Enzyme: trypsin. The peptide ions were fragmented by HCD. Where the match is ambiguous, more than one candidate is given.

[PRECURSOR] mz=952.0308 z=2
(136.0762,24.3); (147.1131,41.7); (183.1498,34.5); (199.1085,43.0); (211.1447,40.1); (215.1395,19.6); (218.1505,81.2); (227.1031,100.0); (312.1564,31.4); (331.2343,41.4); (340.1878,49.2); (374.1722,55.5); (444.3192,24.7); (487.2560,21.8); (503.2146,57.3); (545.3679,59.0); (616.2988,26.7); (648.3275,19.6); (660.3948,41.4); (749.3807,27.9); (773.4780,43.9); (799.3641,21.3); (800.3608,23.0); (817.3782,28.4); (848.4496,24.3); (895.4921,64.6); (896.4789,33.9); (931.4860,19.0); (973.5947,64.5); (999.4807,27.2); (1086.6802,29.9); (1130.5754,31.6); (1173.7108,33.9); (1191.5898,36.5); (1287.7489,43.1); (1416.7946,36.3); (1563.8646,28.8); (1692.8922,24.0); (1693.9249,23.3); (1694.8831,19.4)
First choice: IPEFENSLSIIDTLIAK
Reliability: high
Other possibilities: -
Theoretical neutral mass: 1902.0350 Da; Precursor error: +6.3 ppm; Matched intensity: 80%; Backbone bonds with an ion: 15 of 16; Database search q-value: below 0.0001; Order not shown by the fragments: S9-I10
Identified fragments:
ion	m/z
int(PE)	227.10
y2	218.15
y16(2+)	895.49
y9	973.59
y5	545.37
int(PEFE)	503.21
int(PEF)	374.17
b3	340.19
y7	773.48
y12	1287.75
int(PE-CO)	199.11
y1	147.11
y3	331.23
y6	660.39
b2	211.14
y13	1416.79
a2	183.15
y11	1173.71
b10	1130.58
y10	1086.68
y14	1563.86
b7	817.38
b9-H2O	999.48
b5	616.30
y4	444.32
b4	487.26
b7-H2O	799.36
int(TL)	215.14